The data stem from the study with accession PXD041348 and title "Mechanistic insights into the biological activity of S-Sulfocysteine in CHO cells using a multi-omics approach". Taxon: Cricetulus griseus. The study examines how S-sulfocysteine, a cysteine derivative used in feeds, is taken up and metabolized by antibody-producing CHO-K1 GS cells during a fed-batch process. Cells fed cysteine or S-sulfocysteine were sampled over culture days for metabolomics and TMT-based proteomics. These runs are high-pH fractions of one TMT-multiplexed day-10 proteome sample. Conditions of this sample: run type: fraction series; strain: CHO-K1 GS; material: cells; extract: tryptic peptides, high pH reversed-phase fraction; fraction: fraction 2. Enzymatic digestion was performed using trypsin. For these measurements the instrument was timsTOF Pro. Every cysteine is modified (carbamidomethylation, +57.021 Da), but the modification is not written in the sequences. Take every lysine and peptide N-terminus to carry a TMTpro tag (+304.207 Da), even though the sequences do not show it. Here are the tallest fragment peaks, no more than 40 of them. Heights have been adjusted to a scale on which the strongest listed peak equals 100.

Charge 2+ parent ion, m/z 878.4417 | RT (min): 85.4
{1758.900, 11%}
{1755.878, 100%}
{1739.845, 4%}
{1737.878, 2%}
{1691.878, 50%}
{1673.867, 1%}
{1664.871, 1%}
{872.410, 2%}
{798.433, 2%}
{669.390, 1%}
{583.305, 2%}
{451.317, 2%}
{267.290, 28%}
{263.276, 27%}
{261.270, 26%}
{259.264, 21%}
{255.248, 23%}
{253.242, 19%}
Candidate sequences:
1. YDEM(+15.99)VESMK - very likely
Elemental formula: C63[13C]14H124N12[15N]4O25S2
Intensity explained: 33%
Bond coverage: 4 of 8
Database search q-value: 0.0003
Measured neutral mass: 1754.869 Da
Peak annotations:
{1758.900, 11%} <n/a>
{1755.878, 100%} <precursor>
{1739.845, 4%} <n/a>
{1737.878, 2%} <n/a>
{1691.878, 50%} <n/a>
{1673.867, 1%} <n/a>
{1664.871, 1%} <n/a>
{872.410, 2%} <n/a>
{798.433, 2%} <y(4)>
{669.390, 1%} <y(3)>
{583.305, 2%} <b(2)>
{451.317, 2%} <y(1)>
{267.290, 28%} <n/a>
{263.276, 27%} <n/a>
{261.270, 26%} <n/a>
{259.264, 21%} <n/a>
{255.248, 23%} <n/a>
{253.242, 19%} <n/a>